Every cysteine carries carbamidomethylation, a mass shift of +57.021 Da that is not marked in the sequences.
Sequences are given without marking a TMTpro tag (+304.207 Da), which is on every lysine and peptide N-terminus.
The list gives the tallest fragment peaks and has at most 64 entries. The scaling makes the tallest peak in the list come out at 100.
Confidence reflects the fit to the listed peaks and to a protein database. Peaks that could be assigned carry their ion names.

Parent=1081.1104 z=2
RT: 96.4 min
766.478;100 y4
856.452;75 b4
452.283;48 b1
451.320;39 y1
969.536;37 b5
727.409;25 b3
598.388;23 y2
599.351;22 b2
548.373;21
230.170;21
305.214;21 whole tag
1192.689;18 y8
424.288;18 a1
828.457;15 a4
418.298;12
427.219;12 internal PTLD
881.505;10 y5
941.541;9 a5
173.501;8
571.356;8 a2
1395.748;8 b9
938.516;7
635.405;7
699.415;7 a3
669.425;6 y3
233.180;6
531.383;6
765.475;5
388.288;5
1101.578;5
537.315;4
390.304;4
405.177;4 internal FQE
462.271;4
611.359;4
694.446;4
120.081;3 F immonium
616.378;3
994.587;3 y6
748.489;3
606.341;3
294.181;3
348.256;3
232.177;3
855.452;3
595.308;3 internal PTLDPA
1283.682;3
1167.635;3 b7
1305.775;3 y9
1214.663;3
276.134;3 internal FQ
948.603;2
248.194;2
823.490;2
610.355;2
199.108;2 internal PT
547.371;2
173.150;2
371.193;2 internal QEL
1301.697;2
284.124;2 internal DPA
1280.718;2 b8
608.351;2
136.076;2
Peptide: FFQELPTLDPAFK [0.99]
Chemical formula: C92[13C]14H159N17[15N]4O26; Monoisotopic mass: 2160.2116 Da; Matched intensity: 76%; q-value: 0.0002; Source protein: Pyridoxal-dependent decarboxylase domain-containing protein 1 (Pdxdc1, A0A1W2Q6L1); Location: 431-443; Neutral mass: 2160.206 Da; Residues whose order the peaks leave open: P6-T7

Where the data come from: The analysed material came from Rattus norvegicus. Recorded for this sample: material: whole brain. Enzyme: trypsin. Which instrument and fragmentation? Orbitrap Fusion and HCD.